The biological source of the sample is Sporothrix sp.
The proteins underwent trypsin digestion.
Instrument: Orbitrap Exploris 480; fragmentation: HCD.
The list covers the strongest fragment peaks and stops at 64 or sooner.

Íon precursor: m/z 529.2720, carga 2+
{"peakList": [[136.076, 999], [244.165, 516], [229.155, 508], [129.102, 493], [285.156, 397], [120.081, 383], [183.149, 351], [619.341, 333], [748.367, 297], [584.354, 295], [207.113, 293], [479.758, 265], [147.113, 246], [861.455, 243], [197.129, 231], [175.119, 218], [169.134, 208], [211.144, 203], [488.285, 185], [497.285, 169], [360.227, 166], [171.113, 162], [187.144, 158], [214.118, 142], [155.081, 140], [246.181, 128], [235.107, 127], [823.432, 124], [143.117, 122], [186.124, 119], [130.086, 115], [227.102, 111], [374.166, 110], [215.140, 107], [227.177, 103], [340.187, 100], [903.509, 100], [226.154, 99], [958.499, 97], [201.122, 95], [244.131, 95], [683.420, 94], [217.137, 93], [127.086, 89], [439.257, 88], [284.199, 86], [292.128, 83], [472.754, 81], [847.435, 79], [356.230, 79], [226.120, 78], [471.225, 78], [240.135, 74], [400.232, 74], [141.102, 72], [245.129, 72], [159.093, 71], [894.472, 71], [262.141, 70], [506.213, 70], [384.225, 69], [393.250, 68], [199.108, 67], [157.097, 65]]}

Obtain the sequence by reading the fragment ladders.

A precursor at m/z 529.2720 with charge 2+ means a neutral mass of 1056.529 Da.

In the y series, reading runs from the C-terminus and begins at water plus a proton (19.018):
y1 147.113: +128.095 = K
y2 246.181: +99.068 = V
y3 393.250: +147.069 = F
y5 619.341: +226.091 = a mass that would fit E + P
y7 823.432: +204.091 = a mass that would fit F + G
y8 894.472: +71.040 = A
From the final y ion to the full peptide (MH+): 163.06 = Y

b series, reading in from the N-terminus, initial value a proton (1.007):
b2 235.107: +234.100 = a mass that would fit A + Y, or F + S, or H + P
b3 292.128: +57.021 = G

Joining the ladders at b 292.128 and y 619.341: 147.08 = F

Reading, N- to C-terminus: YAGF(226.091 Da)FVK (unresolved stretches are given as masses).

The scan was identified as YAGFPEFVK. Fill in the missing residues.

226.091 Da is PE, whose residues add up to 226.095.
Calculated mass 1056.528 Da; observed 1056.529 Da.

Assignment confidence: very high, 99%
Interpreted peaks:
147.113,y1
246.181,y2
393.250,y3
619.341,y5
823.432,y7
894.472,y8
235.107,b2
292.128,b3
129.102,y1-H2O
130.086,y1-NH3
229.155,y2-NH3
207.113,a2
120.081,F immonium
136.076,Y immonium